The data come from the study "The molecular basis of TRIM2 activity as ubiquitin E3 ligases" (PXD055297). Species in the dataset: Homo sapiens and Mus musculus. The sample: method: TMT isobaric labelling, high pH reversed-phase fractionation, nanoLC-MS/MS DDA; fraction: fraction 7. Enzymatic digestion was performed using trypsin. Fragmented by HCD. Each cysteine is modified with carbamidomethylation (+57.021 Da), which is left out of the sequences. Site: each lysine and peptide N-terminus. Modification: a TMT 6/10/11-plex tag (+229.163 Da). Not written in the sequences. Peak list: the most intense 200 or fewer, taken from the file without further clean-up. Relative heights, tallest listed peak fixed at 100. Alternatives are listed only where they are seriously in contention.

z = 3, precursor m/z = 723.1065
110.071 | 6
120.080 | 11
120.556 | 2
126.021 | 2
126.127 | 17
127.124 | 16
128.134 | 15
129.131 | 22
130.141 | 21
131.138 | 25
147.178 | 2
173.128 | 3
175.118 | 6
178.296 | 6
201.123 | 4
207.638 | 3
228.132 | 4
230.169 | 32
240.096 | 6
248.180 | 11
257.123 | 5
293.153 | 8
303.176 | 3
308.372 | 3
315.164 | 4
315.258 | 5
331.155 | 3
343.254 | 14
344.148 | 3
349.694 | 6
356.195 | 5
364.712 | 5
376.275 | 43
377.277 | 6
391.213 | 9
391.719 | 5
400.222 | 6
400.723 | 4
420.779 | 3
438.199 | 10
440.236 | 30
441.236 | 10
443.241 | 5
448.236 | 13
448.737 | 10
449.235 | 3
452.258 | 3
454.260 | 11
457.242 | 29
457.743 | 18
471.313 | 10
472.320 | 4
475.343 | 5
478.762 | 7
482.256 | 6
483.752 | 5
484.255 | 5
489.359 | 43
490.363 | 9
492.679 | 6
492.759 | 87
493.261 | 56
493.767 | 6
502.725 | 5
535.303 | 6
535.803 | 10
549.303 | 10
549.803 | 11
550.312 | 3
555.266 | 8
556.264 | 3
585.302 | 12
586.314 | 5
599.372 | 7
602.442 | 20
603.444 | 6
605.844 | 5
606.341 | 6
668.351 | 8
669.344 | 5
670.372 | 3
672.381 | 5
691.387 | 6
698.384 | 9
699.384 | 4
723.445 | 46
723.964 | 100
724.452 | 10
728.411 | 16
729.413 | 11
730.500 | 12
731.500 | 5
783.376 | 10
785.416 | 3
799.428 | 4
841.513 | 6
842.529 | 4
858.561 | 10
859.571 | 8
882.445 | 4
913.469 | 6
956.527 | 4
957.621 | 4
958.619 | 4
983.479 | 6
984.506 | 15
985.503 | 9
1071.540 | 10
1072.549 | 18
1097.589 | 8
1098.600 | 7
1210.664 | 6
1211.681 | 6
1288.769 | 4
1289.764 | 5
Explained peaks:
376.28: y1
489.36: y2
602.44: y3
730.50: y4
858.56: y5
957.62: y6
454.26: b2
585.30: b3
293.15: b3^2
698.38: b4
349.69: b4^2
799.43: b5
400.22: b5^2
913.47: b6
457.24: b6^2
984.51: b7
492.76: b7^2
1097.59: b8
549.30: b8^2
1210.66: b9
605.84: b9^2
391.21: b5-18^2
448.24: b6-18^2
483.75: b7-18^2
228.13: VQ internal
257.12: QQ internal
110.07: imm. H
230.17: tag ion
126.13: reporter ion
127.12: reporter ion
128.13: reporter ion
129.13: reporter ion
130.14: reporter ion
131.14: reporter ion
377.28: y1 isotope
391.72: b5-18^2 isotope
400.72: b5^2 isotope
448.74: b6-18^2 isotope
449.24: b6-18^2 2nd isotope
457.74: b6^2 isotope
484.26: b7-18^2 isotope
490.36: y2 isotope
493.26: b7^2 isotope
493.77: b7^2 2nd isotope
549.80: b8^2 isotope
603.44: y3 isotope
606.34: b9^2 isotope
699.38: b4 isotope
731.50: y4 isotope
859.57: y5 isotope
958.62: y6 isotope
985.50: b7 isotope
1098.60: b8 isotope
Best hit: SHMLTNAILVQQIIK
ID confidence: 99%
Theoretical neutral mass: 2166.2964 Da
Precursor mass error: +0.6 ppm
Cleavages seen: 13 of 14
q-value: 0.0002
Species: Mus musculus
Precursor neutral mass: 2166.298 Da
Order taken from the database: S1-H2